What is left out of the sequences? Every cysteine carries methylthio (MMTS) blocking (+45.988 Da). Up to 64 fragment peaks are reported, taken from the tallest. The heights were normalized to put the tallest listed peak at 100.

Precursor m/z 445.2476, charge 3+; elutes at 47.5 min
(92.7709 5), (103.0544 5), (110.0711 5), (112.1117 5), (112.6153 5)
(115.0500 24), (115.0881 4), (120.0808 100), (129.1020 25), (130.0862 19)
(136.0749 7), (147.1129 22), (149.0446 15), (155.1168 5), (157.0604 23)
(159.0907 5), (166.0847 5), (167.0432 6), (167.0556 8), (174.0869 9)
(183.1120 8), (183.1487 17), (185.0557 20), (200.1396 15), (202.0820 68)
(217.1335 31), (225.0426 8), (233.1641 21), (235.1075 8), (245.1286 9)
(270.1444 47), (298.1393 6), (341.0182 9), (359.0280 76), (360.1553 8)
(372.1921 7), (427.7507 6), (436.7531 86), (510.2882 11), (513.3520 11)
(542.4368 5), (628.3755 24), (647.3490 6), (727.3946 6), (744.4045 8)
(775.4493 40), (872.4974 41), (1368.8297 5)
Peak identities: 120.0808: imm. F | 129.1020: y1-H2O+ | 130.0862: y1-NH3+ | 147.1129: y1+ | 174.0869: a2+ | 185.0557: b2-NH3+ | 202.0820: b2+ | 217.1335: internal FP-CO | 245.1286: internal FP | 298.1393: b3-NH3+ | 360.1553: internal PFD | 427.7507: y7-H2O++ | 436.7531: y7++ | 510.2882: y8++ | 513.3520: y4+ | 628.3755: y5+ | 775.4493: y6+ | 872.4974: y7+
ID: SNIFPFDRPLK [99%]
Molecular formula: C63H96N16O16
Calculated mass: 1332.7190 Da
Precursor error: +1.5 ppm
Matched intensity: 59%
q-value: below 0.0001
Source protein: Probable serine/threonine-protein kinase clkA (LOC103514783, A0A3Q0J4V5)
Taxon: Diaphorina citri
Neutral mass: 1332.721 Da
Stretches of unproven order: S1-N2, R8-L10

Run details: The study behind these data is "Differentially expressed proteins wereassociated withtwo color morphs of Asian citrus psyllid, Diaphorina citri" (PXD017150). Sample origin: Diaphorina citri. Cleaved with trypsin. Spectra from Q Exactive.